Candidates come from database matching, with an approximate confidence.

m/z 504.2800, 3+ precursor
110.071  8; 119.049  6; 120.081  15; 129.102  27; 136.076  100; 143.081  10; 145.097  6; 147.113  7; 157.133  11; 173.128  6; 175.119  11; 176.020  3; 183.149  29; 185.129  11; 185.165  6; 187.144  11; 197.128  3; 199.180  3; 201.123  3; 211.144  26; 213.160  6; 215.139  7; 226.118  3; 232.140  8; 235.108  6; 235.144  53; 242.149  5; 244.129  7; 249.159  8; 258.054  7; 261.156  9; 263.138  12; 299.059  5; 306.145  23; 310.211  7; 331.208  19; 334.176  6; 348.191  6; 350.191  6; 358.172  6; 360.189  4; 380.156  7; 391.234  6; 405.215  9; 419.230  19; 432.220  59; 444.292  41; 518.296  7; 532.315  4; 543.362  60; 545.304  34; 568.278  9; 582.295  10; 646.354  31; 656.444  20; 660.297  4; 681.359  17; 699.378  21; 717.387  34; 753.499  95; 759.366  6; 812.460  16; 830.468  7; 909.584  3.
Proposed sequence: YVAAYLLATLGNNK
Est. probability: 0.99
Close rivals: none in contention
Modifications: none
Elemental formula: C70H111N17O20
Theoretical neutral mass: 1509.8191 Da
Explained intensity: 56%
Cleavages seen: 11 of 13
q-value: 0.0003
Source protein: Large ribosomal subunit protein P2 (NEMVEDRAFT_v1g160310, A7RLY2)
Position in protein: 3-16
Species: Nematostella vectensis
Measured neutral mass: 1509.818 Da
Identified fragments:
imm(Y) 136.076
y4+ 432.220
a2+ 235.144
y7+ 717.387
y5+ 545.304
y6+ 646.354
y1-H2O+ 129.102
int(AAY) 306.145
y7-H2O+ 699.378
int(AAYL) 419.230
b6+ 681.359
y8-H2O+ 812.460
b2+ 263.138
int(LA) 185.129
int(TL-CO) 187.144
int(LA-CO) 157.133
int(AA) 143.081
b4+ 405.215
b5+ 568.278
y2+ 261.156
y2-NH3+ 244.129
int(TL) 215.139
y8+ 830.468
y1+ 147.113
y3-NH3+ 358.172
y7-H2O++ 350.191
int(AYL) 348.191
int(AY) 235.108
b3+ 334.176
int(VAA) 242.149
int(TL-H2O) 197.128

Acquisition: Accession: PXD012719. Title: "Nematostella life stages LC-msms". Taxon: Nematostella vectensis. Protease: trypsin. For these measurements the instrument was Q Exactive. The peak lists were processed by MaxQuant, which moves fragments of known charge to their 1+ m/z.